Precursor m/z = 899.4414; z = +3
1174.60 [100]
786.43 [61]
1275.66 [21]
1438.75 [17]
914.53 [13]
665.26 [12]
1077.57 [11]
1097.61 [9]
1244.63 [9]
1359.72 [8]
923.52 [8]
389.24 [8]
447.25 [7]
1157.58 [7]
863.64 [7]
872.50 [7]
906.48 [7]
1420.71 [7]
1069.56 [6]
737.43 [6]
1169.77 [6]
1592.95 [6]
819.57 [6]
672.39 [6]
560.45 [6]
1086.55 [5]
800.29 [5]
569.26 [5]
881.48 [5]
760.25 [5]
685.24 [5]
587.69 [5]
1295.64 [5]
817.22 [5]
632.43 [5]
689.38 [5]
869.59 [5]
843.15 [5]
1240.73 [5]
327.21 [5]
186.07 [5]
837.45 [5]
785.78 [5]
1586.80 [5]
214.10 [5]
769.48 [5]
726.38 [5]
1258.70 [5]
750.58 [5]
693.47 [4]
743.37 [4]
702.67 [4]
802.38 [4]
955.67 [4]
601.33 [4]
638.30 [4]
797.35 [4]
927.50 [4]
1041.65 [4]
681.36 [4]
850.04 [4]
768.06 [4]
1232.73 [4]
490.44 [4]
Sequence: NVLQNPAWYTAYTPYQPEISQGR
How sure: 0.99
Alternative assignments: n/a
Elemental formula: C123H178N32O37
Calculated monoisotopic mass: 2695.3031 Da
Cleavages seen: 15 of 22
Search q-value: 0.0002
Precursor neutral mass: 2695.302 Da
Order not fixed by the main ion series: N1-V2, Q4-N5, P6-A7, T10-A11, S20-R23
Peaks accounted for:
447.25 y4
560.45 y5
689.38 y6
786.43 y7
914.53 y8
1077.57 y9
1174.60 y10
1275.66 y11
1438.75 y12
214.10 b2
327.21 b3
569.26 b5
737.43 b7
923.52 b8
1086.55 b9
1258.70 b11
672.39 y6-NH3
769.48 y7-NH3
1157.58 y10-NH3
1420.71 y12-H2O
906.48 b8-NH3
1240.73 b11-H2O
186.07 a2

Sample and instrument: Sample conditions: run type: fraction series; organism: Candidatus Nanohaloarchaeum antarcticus with Halorubrum lacusprofundi (enrichment co-culture); material: cells (whole cell protein extract); extract: SDS-PAGE gel slice, in-gel trypsin digest; fraction: gel slice 95-175 kDa. Peptides were generated by digestion with trypsin. Note that the instrument was Orbitrap Fusion Lumos. MS2 resolution: low (0.5 m/z tolerance).